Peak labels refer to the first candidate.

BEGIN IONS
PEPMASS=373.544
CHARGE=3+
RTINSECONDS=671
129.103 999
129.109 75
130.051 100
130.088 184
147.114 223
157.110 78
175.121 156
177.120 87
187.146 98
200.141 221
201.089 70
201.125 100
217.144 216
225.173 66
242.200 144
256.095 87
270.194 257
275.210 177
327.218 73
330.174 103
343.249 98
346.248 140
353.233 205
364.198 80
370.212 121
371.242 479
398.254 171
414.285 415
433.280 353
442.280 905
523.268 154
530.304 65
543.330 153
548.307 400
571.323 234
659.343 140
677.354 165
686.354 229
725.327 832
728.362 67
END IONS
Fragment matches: y1-H2O = 129.103 | y1-NH3 = 130.088 | y1 = 147.114 | b3-H2O++ = 177.120 | internal AK = 200.141 | internal AE = 201.089 | y4++ = 217.144 | a2 = 242.200 | b2 = 270.194 | y2 = 275.210 | y6-H2O++ = 330.174 | a3 = 343.249 | y3 = 346.248 | b3-H2O = 353.233 | b3 = 371.242 | a4 = 414.285 | y4 = 433.280 | b4 = 442.280 | a5 = 543.330 | y5 = 548.307 | b5 = 571.323 | y6-H2O = 659.343 | y6 = 677.354 | b6 = 686.354
Peptide: RLTAEDSAKK
Posterior probability: 0.99
PTMs: none | Formula: C46H83N15O17 | Matched intensity: 74% | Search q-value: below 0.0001 | Neutral mass: 1117.610 Da | Stretches of unproven order: R1-L2

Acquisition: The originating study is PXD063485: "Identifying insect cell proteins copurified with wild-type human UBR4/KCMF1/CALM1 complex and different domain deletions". Material from Trichoplusia ni was analysed. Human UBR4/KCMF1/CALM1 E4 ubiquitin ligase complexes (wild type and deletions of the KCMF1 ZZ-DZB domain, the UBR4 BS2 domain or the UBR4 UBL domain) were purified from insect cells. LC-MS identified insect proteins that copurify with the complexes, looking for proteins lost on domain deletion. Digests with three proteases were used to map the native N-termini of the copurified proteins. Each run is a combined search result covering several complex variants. Experimental condition: strain: High Five cells; material: purified recombinant human UBR4/KCMF1/CALM1 complex with copurified insect proteins; extract: HisTrap affinity and size-exclusion purification. Protein digestion was performed with trypsin. The mass spectrometer used was Orbitrap Exploris 480, with HCD as the fragmentation method.